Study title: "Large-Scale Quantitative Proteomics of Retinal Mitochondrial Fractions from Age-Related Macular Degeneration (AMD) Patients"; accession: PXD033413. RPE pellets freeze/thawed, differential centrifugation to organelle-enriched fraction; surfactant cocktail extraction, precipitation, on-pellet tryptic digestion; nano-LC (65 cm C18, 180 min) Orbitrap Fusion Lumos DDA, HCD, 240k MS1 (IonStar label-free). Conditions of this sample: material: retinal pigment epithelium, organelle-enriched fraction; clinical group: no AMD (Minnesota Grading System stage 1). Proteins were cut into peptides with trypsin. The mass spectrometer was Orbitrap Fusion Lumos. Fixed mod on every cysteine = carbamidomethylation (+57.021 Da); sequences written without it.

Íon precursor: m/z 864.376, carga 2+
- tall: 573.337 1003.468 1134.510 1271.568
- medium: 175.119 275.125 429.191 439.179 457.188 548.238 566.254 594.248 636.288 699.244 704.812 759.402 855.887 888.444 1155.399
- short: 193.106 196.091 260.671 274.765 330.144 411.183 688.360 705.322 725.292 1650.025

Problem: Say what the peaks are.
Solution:
175.119: y1+
573.337: y5+
688.360: y6+
759.402: y7+
888.444: y8+
1003.468: y9+
1134.510: y10+
1271.568: y11+
636.288: y11++
704.812: y12++
457.188: b4+
594.248: b5+
725.292: b6+
330.144: y3-NH3+
439.179: b4-H2O+
429.191: a4+
566.254: a5+
275.125: int(HH)

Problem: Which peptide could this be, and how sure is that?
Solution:
1. MSTHHMDEADLLGDR - 99%

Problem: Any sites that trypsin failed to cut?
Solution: No.

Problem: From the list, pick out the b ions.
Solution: b4, b5 and b6.